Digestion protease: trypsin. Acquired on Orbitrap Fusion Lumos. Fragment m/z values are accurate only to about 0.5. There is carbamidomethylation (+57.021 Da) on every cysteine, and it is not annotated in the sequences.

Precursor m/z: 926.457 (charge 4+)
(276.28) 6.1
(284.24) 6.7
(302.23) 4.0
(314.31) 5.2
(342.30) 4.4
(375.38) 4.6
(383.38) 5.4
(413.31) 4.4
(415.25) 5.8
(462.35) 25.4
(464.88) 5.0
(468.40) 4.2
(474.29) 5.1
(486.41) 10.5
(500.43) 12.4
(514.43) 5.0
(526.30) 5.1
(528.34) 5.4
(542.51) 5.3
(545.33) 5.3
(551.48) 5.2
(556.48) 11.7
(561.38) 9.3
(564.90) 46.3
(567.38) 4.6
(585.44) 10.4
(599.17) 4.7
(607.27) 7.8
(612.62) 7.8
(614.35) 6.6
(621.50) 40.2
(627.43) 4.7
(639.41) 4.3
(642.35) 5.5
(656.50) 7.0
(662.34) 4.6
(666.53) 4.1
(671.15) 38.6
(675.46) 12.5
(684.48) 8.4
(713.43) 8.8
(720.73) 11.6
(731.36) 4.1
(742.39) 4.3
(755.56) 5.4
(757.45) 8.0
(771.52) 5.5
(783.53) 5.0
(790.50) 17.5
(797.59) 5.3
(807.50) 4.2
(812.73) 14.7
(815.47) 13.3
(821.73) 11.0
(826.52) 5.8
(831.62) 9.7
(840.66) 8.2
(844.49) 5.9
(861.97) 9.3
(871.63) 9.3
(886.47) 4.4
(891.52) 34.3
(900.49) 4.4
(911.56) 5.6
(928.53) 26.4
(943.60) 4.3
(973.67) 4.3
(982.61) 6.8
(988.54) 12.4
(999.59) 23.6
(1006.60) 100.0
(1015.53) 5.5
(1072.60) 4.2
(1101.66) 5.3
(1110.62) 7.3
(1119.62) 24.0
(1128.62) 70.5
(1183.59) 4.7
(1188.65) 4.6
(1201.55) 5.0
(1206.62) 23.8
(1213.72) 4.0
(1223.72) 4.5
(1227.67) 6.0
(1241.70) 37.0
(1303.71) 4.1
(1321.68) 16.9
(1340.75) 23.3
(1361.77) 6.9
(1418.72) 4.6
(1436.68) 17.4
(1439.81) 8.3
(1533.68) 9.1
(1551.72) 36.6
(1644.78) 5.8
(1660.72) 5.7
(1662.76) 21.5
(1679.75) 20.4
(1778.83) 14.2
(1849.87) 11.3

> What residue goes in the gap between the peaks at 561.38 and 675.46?
The interval measures 114.08 and matches asparagine (N), residue mass 114.04.

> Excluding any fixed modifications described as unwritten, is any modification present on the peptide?
None.

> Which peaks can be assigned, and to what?
276.28 [y2 +EK] | 375.38 [y3 +V] | 462.35 [y4 +S] | 561.38 [y5 +V] | 675.46 [y6 +N] | 790.50 [y7 +D] | 891.52 [y8 +T] | 1006.60 [y9 +D] | 1119.62 [y10 +I] | 1206.62 [y11 +S] | 1321.68 [y12 +D] | 1436.68 [y13 +D] | 1551.72 [y14 +D] | 1679.75 [y15 +Q] | 840.66 [y15++] | 1778.83 [y16 +V] | 1849.87 [y17 +A] | 815.47 [b8] | 928.53 [b9 +L] | 464.88 [b9++] | 999.59 [b10 +A] | 500.43 [b10++] | 1128.62 [b11 +E] | 564.90 [b11++] | 1241.70 [b12 +L] | 621.50 [b12++] | 1340.75 [b13 +V] | 671.15 [b13++] | 1439.81 [b14 +V] | 720.73 [b14++] | 821.73 [b16++ +DS] | 988.54 [y9-H2O] | 1101.66 [y10-H2O] | 1188.65 [y11-H2O] | 1303.71 [y12-H2O] | 1418.72 [y13-H2O] | 1533.68 [y14-H2O] | 1662.76 [y15-NH3] | 911.56 [b9-NH3] | 1110.62 [b11-H2O] | 1223.72 [b12-H2O] | 861.97 [b17-H2O++] | 900.49 [a9] | 1213.72 [a12]

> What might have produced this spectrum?
- GAENSKDLLAELVVDSVLAVQDDDSIDTDNVSVEK | secure, 99%

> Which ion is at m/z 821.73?
m/z 821.73 represents b16++, namely the first 16 residues (GAENSKDLLAELVVDS), charge 2+.